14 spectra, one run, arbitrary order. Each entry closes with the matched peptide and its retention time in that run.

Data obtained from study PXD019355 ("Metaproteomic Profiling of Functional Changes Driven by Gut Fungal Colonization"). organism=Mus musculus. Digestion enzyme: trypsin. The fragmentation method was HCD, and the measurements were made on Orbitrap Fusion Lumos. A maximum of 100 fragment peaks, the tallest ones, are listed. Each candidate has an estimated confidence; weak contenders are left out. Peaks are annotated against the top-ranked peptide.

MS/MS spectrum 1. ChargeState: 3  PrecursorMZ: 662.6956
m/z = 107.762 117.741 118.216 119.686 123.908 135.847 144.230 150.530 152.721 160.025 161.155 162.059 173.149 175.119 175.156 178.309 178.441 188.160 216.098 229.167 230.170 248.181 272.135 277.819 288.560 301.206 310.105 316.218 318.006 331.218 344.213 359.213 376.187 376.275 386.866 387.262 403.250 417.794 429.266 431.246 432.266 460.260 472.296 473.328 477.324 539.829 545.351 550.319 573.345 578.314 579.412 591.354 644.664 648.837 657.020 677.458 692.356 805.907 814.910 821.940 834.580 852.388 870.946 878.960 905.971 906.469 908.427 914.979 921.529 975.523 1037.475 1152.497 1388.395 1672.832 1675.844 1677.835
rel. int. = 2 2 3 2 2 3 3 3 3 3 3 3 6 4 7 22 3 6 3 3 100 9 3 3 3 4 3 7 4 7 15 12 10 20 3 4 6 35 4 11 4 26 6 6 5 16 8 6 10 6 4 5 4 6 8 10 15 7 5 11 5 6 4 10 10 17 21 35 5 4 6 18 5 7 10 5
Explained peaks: y1 +K[TMT6plex] at 376.275, y3 +TK[TMT6plex] at 834.580, y3++ at 417.794, y5++ +ED at 539.829, y10++ at 821.940, b1 +[TMT6plex]-N at 344.213, b2 +S at 431.246, b3 +F at 578.314, b4 +N at 692.356, b6 +TD at 908.427, b7 +E at 1037.475, b8 +D at 1152.497, b10++ +TK[TMT6plex] at 805.907, a1 at 316.218, a2 at 403.250, a3 at 550.319, p-NH3+++ at 657.020, cleaved tag at 230.170
Possible identities:
#1 [TMT6plex]-NSFNTDEDTK[TMT6plex]K[TMT6plex] (high, 98%)
RT (min): 40.2

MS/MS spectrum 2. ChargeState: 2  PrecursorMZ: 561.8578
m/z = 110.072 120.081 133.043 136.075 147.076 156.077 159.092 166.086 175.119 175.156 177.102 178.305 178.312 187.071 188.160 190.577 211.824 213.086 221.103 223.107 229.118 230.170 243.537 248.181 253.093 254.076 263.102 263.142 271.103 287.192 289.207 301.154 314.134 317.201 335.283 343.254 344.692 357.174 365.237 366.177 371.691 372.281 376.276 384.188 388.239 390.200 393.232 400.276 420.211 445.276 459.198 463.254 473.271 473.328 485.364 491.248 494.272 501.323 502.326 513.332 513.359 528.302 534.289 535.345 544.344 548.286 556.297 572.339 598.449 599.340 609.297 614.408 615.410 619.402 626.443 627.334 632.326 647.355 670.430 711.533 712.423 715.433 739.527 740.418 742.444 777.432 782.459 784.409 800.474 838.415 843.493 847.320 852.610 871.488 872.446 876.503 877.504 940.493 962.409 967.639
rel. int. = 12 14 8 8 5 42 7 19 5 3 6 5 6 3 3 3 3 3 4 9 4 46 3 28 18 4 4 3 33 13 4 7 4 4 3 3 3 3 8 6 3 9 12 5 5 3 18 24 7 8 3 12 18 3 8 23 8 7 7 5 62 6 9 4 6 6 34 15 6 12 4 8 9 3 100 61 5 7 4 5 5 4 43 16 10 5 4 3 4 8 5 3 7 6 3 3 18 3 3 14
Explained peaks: y1 +H at 156.077, y2 +D at 271.103, y3 +I at 384.188, b1 +[TMT6plex]-G at 287.192, b2 +L at 400.276, b3 +I at 513.359, b4 +L at 626.443, b5 +L at 739.527, b6 +I at 852.610, b7 +D at 967.639, y2-H2O at 253.093, y3-H2O at 366.177, a2 at 372.281, a3 at 485.364, a4 at 598.449, a5 at 711.533, imm H at 110.072, cleaved tag at 230.170
Possible identities:
#1 [TMT6plex]-GLILLIDH (high, 99%)
RT (min): 111.1

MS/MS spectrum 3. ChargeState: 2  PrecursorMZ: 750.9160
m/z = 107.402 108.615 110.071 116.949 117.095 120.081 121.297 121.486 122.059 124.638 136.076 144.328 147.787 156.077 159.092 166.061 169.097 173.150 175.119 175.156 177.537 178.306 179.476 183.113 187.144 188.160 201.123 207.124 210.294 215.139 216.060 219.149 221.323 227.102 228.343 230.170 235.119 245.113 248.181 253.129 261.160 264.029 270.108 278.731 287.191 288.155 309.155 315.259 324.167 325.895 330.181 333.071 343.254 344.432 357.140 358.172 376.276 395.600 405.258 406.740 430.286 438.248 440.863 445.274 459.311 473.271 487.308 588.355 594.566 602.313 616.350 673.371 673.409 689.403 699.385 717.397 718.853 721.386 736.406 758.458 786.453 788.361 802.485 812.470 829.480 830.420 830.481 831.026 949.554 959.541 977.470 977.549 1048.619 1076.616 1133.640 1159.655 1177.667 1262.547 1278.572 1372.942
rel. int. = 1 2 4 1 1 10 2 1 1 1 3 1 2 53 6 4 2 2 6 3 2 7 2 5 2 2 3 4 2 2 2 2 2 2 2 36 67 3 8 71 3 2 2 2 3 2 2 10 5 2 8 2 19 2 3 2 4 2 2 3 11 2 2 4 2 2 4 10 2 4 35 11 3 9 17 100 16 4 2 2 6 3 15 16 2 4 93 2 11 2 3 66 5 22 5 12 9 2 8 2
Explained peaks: y1 +H at 156.077, y2 +P at 253.129, y3 +A at 324.167, b1 +[TMT6plex]-I at 343.254, b2 +S at 430.286, b3 +G at 487.308, b4 +E at 616.350, b5 +T at 717.397, b6 +I at 830.481, b7 +F at 977.549, b8 +V at 1076.616, b9 +T at 1177.667, y2-H2O at 235.119, b5-H2O at 699.385, b6-H2O at 812.470, b7-H2O at 959.541, b9-H2O at 1159.655, a1 at 315.259, a3 at 459.311, a4 at 588.355, a5 at 689.403, a6 at 802.485, a7 at 949.554, a8 at 1048.619, internal AP at 169.097, internal VT-H2O at 183.113, internal TI-CO at 187.144, internal VT at 201.123, internal TI at 215.139, internal IF at 261.160, imm H at 110.071, imm F at 120.081, cleaved tag at 230.170
Possible identities:
#1 [TMT6plex]-ISGETIFVTAPH (high, 99%)
RT (min): 91.7

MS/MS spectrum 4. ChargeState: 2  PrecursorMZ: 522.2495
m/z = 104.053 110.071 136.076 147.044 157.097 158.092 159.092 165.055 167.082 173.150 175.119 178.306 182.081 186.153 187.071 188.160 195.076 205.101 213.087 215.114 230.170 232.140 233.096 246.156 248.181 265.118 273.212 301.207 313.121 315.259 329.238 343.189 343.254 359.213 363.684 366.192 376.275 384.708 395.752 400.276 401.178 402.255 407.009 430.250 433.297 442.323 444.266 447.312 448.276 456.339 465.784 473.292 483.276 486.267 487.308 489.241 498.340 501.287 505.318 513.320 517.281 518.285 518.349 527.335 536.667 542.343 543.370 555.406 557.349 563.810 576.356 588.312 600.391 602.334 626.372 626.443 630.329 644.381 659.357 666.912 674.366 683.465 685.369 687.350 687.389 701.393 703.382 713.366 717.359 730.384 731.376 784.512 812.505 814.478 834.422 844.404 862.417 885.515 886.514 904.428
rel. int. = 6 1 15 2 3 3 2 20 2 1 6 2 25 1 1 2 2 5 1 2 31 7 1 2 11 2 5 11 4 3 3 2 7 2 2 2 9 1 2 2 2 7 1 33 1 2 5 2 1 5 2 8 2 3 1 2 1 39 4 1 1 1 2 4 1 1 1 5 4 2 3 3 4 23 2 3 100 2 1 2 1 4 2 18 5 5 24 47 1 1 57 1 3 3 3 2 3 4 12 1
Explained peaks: y1 +Y at 182.081, y2 +M at 313.121, b1 +[TMT6plex]-A at 301.207, b2 +E at 430.250, b3 +A at 501.287, b4 +E at 630.329, b5 +T at 731.376, b6 +M at 862.417, b3-H2O at 483.276, b5-H2O at 713.366, b6-H2O at 844.404, a1 at 273.212, a2 at 402.255, a3 at 473.292, a4 at 602.334, a5 at 703.382, a6 at 834.422, internal TM-CO at 205.101, internal TM at 233.096, imm M at 104.053, imm Y at 136.076, cleaved tag at 230.170
Possible identities:
#1 [TMT6plex]-AEAETMY (high, 98%)
RT (min): 56.4

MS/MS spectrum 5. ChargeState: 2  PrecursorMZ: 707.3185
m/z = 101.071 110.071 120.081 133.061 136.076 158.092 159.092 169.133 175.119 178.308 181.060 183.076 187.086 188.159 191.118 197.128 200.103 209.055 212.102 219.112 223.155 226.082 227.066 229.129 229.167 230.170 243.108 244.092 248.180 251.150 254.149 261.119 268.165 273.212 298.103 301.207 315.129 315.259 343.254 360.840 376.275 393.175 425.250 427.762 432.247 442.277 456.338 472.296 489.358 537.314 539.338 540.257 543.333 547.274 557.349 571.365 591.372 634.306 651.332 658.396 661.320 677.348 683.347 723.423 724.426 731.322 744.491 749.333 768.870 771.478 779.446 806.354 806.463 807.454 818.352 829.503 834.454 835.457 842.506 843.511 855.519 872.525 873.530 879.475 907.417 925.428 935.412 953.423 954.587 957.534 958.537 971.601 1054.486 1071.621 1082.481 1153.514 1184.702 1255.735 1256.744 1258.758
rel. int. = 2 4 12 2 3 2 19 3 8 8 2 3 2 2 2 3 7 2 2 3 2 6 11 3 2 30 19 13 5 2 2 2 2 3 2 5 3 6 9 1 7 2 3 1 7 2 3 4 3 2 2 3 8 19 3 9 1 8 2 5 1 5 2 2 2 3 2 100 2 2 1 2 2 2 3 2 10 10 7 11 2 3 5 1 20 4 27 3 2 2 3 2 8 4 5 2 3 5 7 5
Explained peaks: y1 +N at 133.061, y2 +Q at 261.119, b1 +[TMT6plex]-A at 301.207, b2 +M at 432.247, b3 +D at 547.274, b4 +S at 634.306, b5 +D at 749.333, b6 +W at 935.412, b7 +F at 1082.481, b8 +A at 1153.514, y2-H2O at 243.108, y2-NH3 at 244.092, y3-NH3 at 315.129, b5-H2O at 731.322, a1 at 273.212, a6 at 907.417, a7 at 1054.486, imm Q at 101.071, imm F at 120.081, imm W at 159.092, cleaved tag at 230.170
Possible identities:
#1 [TMT6plex]-AMDSDWFAQN (high, 99%)
RT (min): 103.7

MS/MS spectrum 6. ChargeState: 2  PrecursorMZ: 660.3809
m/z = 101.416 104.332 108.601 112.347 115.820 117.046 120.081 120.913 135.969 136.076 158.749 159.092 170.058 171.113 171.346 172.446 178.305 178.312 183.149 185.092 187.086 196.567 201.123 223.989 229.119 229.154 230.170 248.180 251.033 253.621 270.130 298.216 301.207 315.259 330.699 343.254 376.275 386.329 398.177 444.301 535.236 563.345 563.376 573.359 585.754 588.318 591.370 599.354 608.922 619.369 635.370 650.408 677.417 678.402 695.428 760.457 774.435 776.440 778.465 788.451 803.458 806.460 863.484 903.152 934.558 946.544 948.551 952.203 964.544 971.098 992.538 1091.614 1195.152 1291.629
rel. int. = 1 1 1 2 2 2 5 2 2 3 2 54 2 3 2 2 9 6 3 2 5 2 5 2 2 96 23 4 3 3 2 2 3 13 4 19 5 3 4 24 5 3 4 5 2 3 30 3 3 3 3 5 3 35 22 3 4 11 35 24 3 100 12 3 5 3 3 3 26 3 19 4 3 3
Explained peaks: y2 +PL at 229.154, b1 +[TMT6plex]-I at 343.254, b2 +T at 444.301, b3 +F at 591.370, b4 +S at 678.402, b5 +Q at 806.460, b6 +W at 992.538, b7 +V at 1091.614, b3-H2O at 573.359, b5-H2O at 788.451, a1 at 315.259, a3 at 563.376, a4 at 650.408, a5 at 778.465, a6 at 964.544, imm F at 120.081, imm W at 159.092, cleaved tag at 230.170
Possible identities:
#1 [TMT6plex]-ITFSQWVPL (high, 99%)
RT (min): 130.1

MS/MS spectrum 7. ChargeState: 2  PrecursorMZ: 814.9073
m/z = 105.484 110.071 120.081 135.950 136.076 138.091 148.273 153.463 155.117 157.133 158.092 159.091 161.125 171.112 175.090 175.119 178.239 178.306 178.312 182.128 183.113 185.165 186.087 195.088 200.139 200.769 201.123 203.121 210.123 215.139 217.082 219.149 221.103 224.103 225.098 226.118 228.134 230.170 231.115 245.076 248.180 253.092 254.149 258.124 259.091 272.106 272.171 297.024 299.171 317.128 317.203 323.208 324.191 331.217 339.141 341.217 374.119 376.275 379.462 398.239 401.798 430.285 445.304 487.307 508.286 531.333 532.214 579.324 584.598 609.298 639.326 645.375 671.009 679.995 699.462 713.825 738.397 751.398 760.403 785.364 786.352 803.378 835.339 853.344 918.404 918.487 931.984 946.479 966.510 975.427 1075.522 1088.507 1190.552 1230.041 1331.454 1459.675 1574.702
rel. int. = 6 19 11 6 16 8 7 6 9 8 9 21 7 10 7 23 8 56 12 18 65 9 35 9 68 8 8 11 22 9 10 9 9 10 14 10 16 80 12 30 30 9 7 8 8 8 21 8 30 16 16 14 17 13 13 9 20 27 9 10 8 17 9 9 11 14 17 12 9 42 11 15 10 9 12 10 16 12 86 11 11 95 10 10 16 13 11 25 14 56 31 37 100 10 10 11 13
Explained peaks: b1 +[TMT6plex]-S at 317.203, b2 +L at 430.285, b3 +T at 531.333, b4 +N at 645.375, b5 +D at 760.403, b6 +W at 946.479, b7 +E at 1075.522, b8 +D at 1190.552, y2-H2O at 171.112, a6 at 918.487, imm H at 110.071, imm W at 159.091, cleaved tag at 230.170
Possible identities:
#1 [TMT6plex]-SLTNDWEDHLAV (high, 99%)
RT (min): 97.1

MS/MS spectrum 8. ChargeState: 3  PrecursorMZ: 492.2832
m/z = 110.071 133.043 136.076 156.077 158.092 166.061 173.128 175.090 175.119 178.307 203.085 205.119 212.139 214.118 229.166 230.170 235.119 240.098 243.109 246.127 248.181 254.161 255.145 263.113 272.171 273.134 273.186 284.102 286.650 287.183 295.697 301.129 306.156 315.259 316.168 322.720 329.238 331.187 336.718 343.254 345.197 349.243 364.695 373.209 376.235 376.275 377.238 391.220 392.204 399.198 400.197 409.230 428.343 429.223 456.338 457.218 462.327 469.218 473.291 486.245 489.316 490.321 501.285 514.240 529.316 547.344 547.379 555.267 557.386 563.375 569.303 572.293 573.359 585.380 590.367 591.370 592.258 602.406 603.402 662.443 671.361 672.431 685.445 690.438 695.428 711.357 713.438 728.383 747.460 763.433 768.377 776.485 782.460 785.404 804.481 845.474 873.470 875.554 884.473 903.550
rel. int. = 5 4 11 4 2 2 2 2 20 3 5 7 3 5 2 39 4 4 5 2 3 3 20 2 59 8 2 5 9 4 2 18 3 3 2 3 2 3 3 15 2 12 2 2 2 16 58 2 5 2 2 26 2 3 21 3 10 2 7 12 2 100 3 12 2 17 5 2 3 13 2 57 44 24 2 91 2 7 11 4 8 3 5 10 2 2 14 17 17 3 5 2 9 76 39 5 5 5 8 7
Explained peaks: y1 +R at 175.119, y2 +P at 272.171, y3 +H at 409.230, y3++ at 205.119, y4 +Y at 572.293, y4++ at 286.650, y5 +V at 671.361, y6 +G at 728.383, y6++ at 364.695, y7 +G at 785.404, y8 +V at 884.473, b1 +[TMT6plex]-F at 377.238, b2 +L at 490.321, b3 +T at 591.370, b4 +V at 690.438, b5 +G at 747.460, b6 +G at 804.481, b7 +V at 903.550, y1-NH3 at 158.092, y2-H2O at 254.161, y2-NH3 at 255.145, y3-H2O at 391.220, y3-NH3 at 392.204, y4-NH3 at 555.267, y6-NH3 at 711.357, y7-NH3 at 768.377, b3-H2O at 573.359, b4-H2O at 672.431, a1 at 349.243, a2 at 462.327, a3 at 563.375, a4 at 662.443, a6 at 776.485, a7 at 875.554, internal VGG at 214.118, internal HP at 235.119, internal YH-CO at 273.134, internal YH at 301.129, internal VYH at 400.197, internal GVYH at 457.218, imm H at 110.071, imm Y at 136.076, cleaved tag at 230.170
Possible identities:
#1 [TMT6plex]-FLTVGGVYHPR (high, 99%)
RT (min): 70.4

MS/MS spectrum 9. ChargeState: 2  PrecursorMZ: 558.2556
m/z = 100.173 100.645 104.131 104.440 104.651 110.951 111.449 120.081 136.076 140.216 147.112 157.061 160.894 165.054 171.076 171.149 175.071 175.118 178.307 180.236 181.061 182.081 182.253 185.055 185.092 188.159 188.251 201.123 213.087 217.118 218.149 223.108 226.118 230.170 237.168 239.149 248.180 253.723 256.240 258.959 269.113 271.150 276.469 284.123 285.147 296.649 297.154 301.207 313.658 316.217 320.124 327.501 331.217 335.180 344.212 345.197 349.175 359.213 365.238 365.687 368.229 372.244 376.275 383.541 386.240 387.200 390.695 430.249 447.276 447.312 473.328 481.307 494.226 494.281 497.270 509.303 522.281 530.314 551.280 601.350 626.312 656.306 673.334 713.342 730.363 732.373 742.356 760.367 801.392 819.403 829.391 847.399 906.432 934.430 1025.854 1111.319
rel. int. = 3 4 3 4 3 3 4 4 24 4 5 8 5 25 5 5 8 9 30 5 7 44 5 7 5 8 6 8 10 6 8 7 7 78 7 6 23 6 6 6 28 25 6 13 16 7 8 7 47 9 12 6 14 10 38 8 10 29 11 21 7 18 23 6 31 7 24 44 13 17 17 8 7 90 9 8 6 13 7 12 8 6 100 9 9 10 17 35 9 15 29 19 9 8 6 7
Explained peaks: y1 +Y at 182.081, y2 +S at 269.113, b1 +[TMT6plex]-E at 359.213, b2 +A at 430.249, b4 +QD at 673.334, b5 +S at 760.367, b6 +S at 847.399, b7 +S at 934.430, b4-NH3 at 656.306, b5-H2O at 742.356, b6-H2O at 829.391, a1 at 331.217, a3 at 530.314, a5 at 732.373, a6 at 819.403, a7 at 906.432, imm Y at 136.076, cleaved tag at 230.170
Possible identities:
#1 [TMT6plex]-EAQDSSSY (high, 99%)
RT (min): 27.5

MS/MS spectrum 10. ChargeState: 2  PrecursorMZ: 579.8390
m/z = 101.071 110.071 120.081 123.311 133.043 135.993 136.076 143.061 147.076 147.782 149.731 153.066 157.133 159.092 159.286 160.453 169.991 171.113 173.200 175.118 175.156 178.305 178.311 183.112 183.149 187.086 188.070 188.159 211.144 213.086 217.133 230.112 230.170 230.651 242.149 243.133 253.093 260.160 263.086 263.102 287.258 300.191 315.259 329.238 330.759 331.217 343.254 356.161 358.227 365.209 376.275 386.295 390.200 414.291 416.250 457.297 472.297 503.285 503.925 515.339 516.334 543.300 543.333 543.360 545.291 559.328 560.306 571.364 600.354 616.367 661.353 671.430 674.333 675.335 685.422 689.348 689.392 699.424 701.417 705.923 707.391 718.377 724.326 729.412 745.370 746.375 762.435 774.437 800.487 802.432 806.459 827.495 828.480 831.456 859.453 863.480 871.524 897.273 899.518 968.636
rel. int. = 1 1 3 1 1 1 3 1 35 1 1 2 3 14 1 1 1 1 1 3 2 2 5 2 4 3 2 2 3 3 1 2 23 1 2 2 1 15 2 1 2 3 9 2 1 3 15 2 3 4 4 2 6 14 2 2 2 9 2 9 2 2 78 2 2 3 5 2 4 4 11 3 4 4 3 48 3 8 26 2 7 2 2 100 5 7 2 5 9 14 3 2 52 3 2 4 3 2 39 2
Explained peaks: y1 +Q at 147.076, y2 +I at 260.160, b1 +[TMT6plex]-L at 343.254, b2 +A at 414.291, b3 +E at 543.333, b4 +W at 729.412, b5 +V at 828.480, b6 +A at 899.518, y2-H2O at 242.149, y2-NH3 at 243.133, a1 at 315.259, a2 at 386.295, a3 at 515.339, a4 at 701.417, a5 at 800.487, a6 at 871.524, internal VA at 171.113, imm Q at 101.071, imm W at 159.092, cleaved tag at 230.170
Possible identities:
#1 [TMT6plex]-LAEWVAIQ (high, 99%)
RT (min): 119.3

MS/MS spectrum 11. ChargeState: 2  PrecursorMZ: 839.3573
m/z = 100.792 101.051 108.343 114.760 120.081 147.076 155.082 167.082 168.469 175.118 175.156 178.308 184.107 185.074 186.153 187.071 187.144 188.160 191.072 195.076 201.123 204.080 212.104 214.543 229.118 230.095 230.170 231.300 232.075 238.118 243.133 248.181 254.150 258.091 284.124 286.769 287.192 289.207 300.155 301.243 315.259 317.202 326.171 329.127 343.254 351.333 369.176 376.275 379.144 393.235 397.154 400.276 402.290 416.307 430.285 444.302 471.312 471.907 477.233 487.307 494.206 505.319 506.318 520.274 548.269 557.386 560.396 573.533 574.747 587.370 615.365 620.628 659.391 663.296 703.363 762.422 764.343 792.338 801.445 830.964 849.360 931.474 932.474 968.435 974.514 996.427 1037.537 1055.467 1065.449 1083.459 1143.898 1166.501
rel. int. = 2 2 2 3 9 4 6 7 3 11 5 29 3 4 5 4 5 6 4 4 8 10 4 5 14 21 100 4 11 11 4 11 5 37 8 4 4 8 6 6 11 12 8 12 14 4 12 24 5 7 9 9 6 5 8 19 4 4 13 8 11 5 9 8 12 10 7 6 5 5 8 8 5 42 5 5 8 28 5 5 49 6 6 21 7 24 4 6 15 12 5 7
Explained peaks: y3 +C[Carbamidomethyl]AF at 397.154, y4 +P at 494.206, b1 +[TMT6plex]-S at 317.202, b2 +C[Carbamidomethyl] at 477.233, b3 +A at 548.269, b4 +D at 663.296, b5 +E at 792.338, b6 +G at 849.360, b7 +F at 996.427, b8 +S at 1083.459, y3-H2O at 379.144, b8-H2O at 1065.449, b9-H2O at 1166.501, a1 at 289.207, a3 at 520.274, a5 at 764.343, a7 at 968.435, a8 at 1055.467, internal PC[Carbamidomethyl]A at 329.127, imm F at 120.081, cleaved tag at 230.170
Possible identities:
#1 [TMT6plex]-SC[Carbamidomethyl]ADEGFSTPC[Carbamidomethyl]AF (high, 99%)
RT (min): 93.8

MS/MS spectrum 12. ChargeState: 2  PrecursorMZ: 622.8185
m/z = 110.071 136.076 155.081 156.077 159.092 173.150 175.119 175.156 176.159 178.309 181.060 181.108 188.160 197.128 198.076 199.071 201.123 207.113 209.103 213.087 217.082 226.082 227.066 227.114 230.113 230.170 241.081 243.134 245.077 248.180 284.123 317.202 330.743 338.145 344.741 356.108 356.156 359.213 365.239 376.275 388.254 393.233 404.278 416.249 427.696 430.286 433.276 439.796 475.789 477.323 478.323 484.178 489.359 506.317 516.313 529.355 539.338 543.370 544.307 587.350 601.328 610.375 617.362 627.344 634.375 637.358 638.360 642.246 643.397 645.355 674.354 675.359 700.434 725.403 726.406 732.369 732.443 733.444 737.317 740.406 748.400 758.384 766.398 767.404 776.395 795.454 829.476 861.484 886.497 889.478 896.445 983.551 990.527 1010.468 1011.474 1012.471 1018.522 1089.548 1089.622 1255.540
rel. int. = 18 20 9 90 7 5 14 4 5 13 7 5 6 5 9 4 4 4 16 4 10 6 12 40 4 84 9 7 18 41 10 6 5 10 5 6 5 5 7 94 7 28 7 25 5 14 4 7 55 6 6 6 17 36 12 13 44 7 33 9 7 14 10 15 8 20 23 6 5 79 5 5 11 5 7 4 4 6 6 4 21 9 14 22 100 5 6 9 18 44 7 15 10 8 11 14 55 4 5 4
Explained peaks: y1 +H at 156.077, y2 +A at 227.114, y3 +E at 356.156, b1 +[TMT6plex]-W at 416.249, b2 +Q at 544.307, b3 +T at 645.355, b4 +M at 776.395, b5 +I at 889.478, b6 +E at 1018.522, y2-H2O at 209.103, y3-H2O at 338.145, b3-H2O at 627.344, b4-H2O at 758.384, a1 at 388.254, a2 at 516.313, a3 at 617.362, a4 at 748.400, a5 at 861.484, a6 at 990.527, imm H at 110.071, imm W at 159.092, cleaved tag at 230.170
Possible identities:
#1 [TMT6plex]-WQTMIEAH (high, 99%)
RT (min): 80.5

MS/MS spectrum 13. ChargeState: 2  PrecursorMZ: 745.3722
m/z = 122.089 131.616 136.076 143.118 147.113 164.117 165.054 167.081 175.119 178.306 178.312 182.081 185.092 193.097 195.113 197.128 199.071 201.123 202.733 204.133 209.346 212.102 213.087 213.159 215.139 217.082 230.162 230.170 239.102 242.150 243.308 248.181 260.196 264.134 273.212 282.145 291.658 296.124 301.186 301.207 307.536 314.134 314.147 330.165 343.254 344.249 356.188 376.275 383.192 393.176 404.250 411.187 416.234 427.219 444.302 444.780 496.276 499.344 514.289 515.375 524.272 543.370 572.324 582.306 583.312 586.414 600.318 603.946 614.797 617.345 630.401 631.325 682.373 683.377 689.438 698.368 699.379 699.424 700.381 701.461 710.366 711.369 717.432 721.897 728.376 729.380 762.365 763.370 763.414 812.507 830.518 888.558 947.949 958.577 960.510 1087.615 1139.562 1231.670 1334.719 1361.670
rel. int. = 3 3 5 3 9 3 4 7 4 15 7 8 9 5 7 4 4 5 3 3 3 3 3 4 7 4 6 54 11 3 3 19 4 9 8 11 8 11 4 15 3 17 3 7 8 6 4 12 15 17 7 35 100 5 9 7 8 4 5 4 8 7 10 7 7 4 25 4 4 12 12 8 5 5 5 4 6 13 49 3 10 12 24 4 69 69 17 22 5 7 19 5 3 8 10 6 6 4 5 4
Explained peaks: y1 +Y at 182.081, y2 +G at 239.102, y7 at 762.365, b1 +[TMT6plex]-A at 301.207, b2 +D at 416.234, b4 +PS at 600.318, b5 +Q at 728.376, b4-H2O at 582.306, b5-H2O at 710.366, a1 at 273.212, a4 at 572.324, a5 at 700.381, internal PPS-H2O at 264.134, internal PPS at 282.145, internal PSE-H2O at 296.124, internal PSE at 314.134, internal SEL at 330.165, internal PPSE at 411.187, internal PSEL at 427.219, internal PPSEL at 524.272, imm Y at 136.076, cleaved tag at 230.170
Possible identities:
#1 [TMT6plex]-ADPSQPPSELGY (high, 99%)
RT (min): 76.1

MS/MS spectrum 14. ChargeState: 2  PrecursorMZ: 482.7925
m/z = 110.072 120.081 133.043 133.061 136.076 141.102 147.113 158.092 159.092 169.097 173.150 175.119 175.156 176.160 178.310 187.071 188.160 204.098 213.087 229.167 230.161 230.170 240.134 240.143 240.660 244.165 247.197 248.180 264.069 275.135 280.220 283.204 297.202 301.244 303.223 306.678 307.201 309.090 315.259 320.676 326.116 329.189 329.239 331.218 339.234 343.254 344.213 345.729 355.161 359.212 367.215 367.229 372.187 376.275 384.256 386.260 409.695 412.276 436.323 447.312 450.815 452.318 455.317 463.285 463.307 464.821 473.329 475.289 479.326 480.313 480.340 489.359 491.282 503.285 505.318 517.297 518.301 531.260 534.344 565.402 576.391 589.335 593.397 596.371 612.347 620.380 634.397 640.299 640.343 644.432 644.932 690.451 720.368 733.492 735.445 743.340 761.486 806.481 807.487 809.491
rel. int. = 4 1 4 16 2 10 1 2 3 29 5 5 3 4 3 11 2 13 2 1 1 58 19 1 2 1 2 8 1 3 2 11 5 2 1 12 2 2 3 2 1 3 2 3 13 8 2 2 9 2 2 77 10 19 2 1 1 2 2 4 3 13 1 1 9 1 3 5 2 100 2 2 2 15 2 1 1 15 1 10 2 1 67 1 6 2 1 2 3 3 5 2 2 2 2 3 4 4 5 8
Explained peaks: y1 +N at 133.061, y2 +A at 204.098, y3 +A at 275.135, y4 +P at 372.187, b1 +[TMT6plex]-H at 367.229, b2 +L at 480.313, b3 +I at 593.397, b4 +P at 690.451, b4++ at 345.729, b5 +A at 761.486, y2-NH3 at 187.071, y4-NH3 at 355.161, a1 at 339.234, a2 at 452.318, a3 at 565.402, a5 at 733.492, internal PA-CO at 141.102, internal PA at 169.097, internal PAA at 240.134, imm H at 110.072, cleaved tag at 230.170
Possible identities:
#1 [TMT6plex]-HLIPAAN (high, 98%)
RT (min): 44.8